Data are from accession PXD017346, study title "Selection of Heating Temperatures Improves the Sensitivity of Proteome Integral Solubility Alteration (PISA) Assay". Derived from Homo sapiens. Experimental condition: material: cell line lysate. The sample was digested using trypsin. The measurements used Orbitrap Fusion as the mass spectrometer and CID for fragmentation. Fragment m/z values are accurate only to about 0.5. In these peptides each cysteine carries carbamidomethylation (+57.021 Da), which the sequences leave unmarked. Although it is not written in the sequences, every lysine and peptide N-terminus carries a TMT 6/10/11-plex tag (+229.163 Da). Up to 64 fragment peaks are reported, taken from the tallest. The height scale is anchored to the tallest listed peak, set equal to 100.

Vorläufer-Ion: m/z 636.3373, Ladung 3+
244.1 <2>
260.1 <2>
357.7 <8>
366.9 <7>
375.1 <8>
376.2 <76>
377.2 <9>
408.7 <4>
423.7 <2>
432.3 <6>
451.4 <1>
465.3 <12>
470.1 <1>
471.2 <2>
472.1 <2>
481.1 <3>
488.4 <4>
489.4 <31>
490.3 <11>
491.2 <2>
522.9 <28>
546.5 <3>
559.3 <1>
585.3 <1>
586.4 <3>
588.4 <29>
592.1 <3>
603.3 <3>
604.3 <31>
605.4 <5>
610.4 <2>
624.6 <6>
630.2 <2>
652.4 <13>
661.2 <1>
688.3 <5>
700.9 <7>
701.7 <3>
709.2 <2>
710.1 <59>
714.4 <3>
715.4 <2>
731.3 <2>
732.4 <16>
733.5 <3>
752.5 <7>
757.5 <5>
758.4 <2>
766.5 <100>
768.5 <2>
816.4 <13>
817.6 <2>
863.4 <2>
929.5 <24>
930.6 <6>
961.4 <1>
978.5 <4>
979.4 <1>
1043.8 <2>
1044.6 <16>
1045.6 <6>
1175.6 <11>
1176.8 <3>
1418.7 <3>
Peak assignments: b11++ 766.5; y1 376.2; b10++ 710.1; y3 604.3; y2 489.4; b8++ 588.4; b7++ 522.9; b6 929.5; y4 732.4; b7 1044.6; b9++ 652.4; b5 816.4; b6++ 465.3; y2 isotope 490.3; b8 1175.6; y1 isotope 377.2; b10-H2O++ 700.9; y4++ 366.9; b7 isotope 1045.6; y5++ 432.3; b6 isotope 930.6; b11-H2O++ 757.5; b4 688.3; y3 isotope 605.4; y6 978.5; b8 isotope 1176.8; y7++ 546.5; b10 1418.7; y4-H2O 714.4; y3-H2O 586.4; y4 isotope 733.5; b5 isotope 817.6; y6 isotope 979.4; b3 559.3
Call: QNSEQIDMQDIK
Assignment confidence: very strong
Calculated mass: 1905.9872 Da
Error: +1.5 ppm
Backbone bonds with an ion: 9 of 11
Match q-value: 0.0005
Protein: AT-rich interactive domain-containing protein 2 (ARID2, Q68CP9)
Neutral mass: 1905.990 Da